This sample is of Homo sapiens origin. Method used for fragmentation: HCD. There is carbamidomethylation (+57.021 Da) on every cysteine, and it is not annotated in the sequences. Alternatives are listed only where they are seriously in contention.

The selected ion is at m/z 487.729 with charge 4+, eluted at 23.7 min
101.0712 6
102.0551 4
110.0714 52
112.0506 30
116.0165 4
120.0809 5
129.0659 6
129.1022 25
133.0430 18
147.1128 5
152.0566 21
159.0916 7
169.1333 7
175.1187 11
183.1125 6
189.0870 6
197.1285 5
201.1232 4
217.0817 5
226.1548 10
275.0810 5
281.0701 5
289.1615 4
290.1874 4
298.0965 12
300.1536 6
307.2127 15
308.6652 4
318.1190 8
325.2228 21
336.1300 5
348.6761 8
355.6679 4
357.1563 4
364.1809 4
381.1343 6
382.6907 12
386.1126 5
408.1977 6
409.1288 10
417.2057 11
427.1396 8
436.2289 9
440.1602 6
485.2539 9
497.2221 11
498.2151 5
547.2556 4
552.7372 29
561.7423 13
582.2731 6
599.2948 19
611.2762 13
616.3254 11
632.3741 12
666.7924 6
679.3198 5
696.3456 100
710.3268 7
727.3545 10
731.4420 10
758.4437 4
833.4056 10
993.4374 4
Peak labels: {"y1": 175.1187, "y2": 289.1615, "y3": 436.2289, "y5": 696.3456, "y5^2": 348.6761, "y6": 833.4056, "y6^2": 417.2057, "y7": 993.4374, "y7^2": 497.2221, "y8^2": 561.7423, "y9^2": 611.2762, "b2": 226.1548, "b3": 325.2228, "b4": 485.2539, "b5": 599.2948, "b5^2": 300.1536, "b6": 727.3545, "b6^2": 364.1809, "y5-NH3": 679.3198, "y8-H2O^2": 552.7372, "b3-H2O": 307.2127, "b5-NH3": 582.2731, "b6-NH3": 710.3268, "b6-NH3^2": 355.6679, "b11-NH3^2": 666.7924, "int(PV-CO)": 169.1333, "int(PV)": 197.1285, "int(CN)": 275.0810, "int(CH)": 298.0965, "int(PVC)": 357.1563, "int(ECH-H2O)": 409.1288, "int(ECH)": 427.1396, "immonium Q": 101.0712, "immonium E": 102.0551, "immonium H": 110.0714, "immonium F": 120.0809, "immonium C(cam)": 133.0430}
Best hit: KPVCNQVECHPYFNR
Estimated confidence: 99%
Alternatives: none found
Formula: C84H126N26O24S2
Bonds covered: 12 of 14
Neutral mass: 1946.887 Da
Order not fixed by the main ion series: K1-P2, P11-Y12